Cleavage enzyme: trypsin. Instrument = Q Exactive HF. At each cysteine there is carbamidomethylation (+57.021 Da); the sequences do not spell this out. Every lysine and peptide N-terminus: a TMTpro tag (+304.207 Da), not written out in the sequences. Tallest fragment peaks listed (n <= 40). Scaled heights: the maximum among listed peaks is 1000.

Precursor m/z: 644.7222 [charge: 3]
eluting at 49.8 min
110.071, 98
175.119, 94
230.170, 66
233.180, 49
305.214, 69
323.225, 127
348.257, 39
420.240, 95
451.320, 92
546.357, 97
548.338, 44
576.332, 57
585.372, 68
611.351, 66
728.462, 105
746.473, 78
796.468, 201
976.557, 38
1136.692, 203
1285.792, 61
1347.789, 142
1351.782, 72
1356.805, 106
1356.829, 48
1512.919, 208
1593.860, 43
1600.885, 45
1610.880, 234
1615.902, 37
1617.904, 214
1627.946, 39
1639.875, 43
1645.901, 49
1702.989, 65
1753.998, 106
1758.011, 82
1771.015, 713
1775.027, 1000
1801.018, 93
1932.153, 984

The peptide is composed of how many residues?
13 amino acid residues.

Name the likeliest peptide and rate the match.
DGVAGKPNPLLSR
Confidence: very high, 99%

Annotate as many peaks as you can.
175.12: y1, 585.37: y5, 796.47: y7, 1285.79: y9, 1356.83: y10, 1512.92: y12, 420.24: b1, 576.33: b3, 1136.69: b6, 1347.79: b8, 548.34: a3, 1932.15: precursor, 305.21: intact tag

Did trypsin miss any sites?
No missed sites.

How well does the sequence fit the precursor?
The theoretical m/z is 644.7223, which gives an error of -0.1 ppm.

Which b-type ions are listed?
b1, b3, b6 and b8.